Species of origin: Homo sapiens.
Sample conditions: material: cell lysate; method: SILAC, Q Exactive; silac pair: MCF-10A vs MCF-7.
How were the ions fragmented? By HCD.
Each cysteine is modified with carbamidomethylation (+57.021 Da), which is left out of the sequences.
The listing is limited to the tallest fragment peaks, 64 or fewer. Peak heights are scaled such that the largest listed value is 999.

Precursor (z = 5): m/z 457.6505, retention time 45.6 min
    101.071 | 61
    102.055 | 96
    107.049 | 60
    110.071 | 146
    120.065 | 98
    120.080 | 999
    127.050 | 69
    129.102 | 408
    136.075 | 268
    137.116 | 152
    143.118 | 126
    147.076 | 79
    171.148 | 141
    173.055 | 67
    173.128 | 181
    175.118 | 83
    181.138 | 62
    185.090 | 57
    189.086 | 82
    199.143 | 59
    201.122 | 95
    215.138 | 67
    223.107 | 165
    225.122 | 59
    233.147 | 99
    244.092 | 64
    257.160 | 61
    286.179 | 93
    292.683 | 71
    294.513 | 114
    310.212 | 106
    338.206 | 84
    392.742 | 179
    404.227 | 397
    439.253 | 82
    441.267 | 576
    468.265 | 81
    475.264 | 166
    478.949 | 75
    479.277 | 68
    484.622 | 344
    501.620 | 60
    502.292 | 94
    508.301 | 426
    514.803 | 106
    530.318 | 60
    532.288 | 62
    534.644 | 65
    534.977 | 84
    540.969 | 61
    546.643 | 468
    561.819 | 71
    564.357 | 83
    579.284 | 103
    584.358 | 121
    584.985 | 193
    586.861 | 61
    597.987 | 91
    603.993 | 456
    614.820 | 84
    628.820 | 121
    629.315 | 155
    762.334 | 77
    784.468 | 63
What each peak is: 175.118 [y1+], 584.358 [y5+], 292.683 [y5++], 784.468 [y7+], 392.742 [y7++], 441.267 [y8++], 294.513 [y8+++], 514.803 [y9++], 484.622 [y13+++], 508.301 [y14+++], 546.643 [y15+++], 584.985 [y16+++], 603.993 [y17+++], 257.160 [b3+], 404.227 [b4+], 475.264 [b5+], 532.288 [b6+], 762.334 [b8+], 579.284 [b12++], 628.820 [b13++], 468.265 [y4-NH3+], 120.080 [b3-H2O++], 173.055 [int(GD)], 173.128 [int(SI-CO)], 185.090 [int(PS)], 201.122 [int(SI)], 244.092 [int(AGD)]
Ranked matches:
#1 KAGFAGDDAPRAVFPSIVGRPR (very high, 99%)
Molecular formula: C102H162N32O28; Backbone bonds with an ion: 13 of 21; Order not shown by the fragments: K1-G3, P10-A12, S16-I17, V18-P21